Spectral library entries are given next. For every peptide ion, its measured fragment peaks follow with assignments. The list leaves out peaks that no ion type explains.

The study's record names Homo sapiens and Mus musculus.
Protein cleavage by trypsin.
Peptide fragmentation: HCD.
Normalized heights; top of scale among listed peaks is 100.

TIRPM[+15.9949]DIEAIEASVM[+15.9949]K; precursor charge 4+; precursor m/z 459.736
129.102 [74] y1-H2O
130.086 [26] y1-NH3
147.113 [63] y1
187.144 [100] a2
215.139 [42] b2
230.150 [22] y2-CH4SO
294.147 [55] y2
365.683 [26] b6^2
371.240 [17] b3
393.217 [20] y3
422.223 [19] b7^2
480.249 [42] y4
486.744 [51] b8^2
522.261 [37] b9^2
551.286 [56] y5
616.327 [35] y6-CH4SO
662.316 [27] y6-H2O
680.327 [42] y6
730.357 [50] b6
843.438 [37] b7
908.487 [13] b8-CH4SO
972.482 [66] b8
1043.516 [62] b9
ID confidence: 99%

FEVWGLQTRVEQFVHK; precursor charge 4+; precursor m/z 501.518
110.071 [25] imm H
120.081 [100] imm F
129.103 [23] y1-H2O
130.086 [14] y1-NH3
147.113 [19] y1
159.092 [26] imm W
249.122 [36] a2
277.118 [30] b2
284.169 [16] y2
376.193 [7] b3
572.317 [15] y9^2
619.290 [10] b5
627.835 [8] y10-NH3^2
636.345 [29] y10^2
692.887 [9] y11^2
721.399 [50] y12^2
814.445 [23] y13^2
ID confidence: 99%